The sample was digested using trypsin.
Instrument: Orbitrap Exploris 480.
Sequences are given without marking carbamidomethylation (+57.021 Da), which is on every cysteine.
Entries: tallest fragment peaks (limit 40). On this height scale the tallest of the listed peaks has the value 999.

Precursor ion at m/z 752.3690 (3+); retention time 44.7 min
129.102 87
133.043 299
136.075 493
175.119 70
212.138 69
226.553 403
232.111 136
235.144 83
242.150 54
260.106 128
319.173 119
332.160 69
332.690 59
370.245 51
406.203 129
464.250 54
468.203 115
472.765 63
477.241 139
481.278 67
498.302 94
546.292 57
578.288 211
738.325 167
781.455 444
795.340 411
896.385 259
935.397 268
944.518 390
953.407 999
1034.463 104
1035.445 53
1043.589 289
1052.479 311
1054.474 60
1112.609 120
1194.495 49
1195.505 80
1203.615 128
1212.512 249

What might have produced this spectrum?
* KLQQPSVYVCVGTGCTASGSR (0.99)

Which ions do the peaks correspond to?
C(cam) immonium 133.04; Y immonium 136.08; y1 175.12; int VC-CO 232.11; int LQ 242.15; int VC 260.11; y3 319.17; b6-H2O 2+ 332.69; b3 370.25; y4 406.20; b8-NH3 2+ 464.25; y10-H2O 2+ 468.20; b8 2+ 472.77; y5 477.24; b4-NH3 481.28; b4 498.30; int PSVYV 546.29; y6 578.29; y7 738.33; b7 781.46; y8 795.34; y9 896.39; y10-H2O 935.40; b8 944.52; y10 953.41; y11-H2O 1034.46; y11-NH3 1035.45; b9 1043.59; y11 1052.48; y12-H2O 1194.50; b10 1203.62; y12 1212.51

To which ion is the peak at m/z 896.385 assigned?
The peak at m/z 896.385 is y9: the last 9 residues (TGCTASGSR), charge 1+.

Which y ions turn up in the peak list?
y1, y3, y4, y5, y6, y7, y8, y9, y10, y11 and y12.

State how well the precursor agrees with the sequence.
The calculated value is m/z 752.3684, and the resulting error is +0.8 ppm.

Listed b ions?
b3, b4, b7, b8, b9 and b10.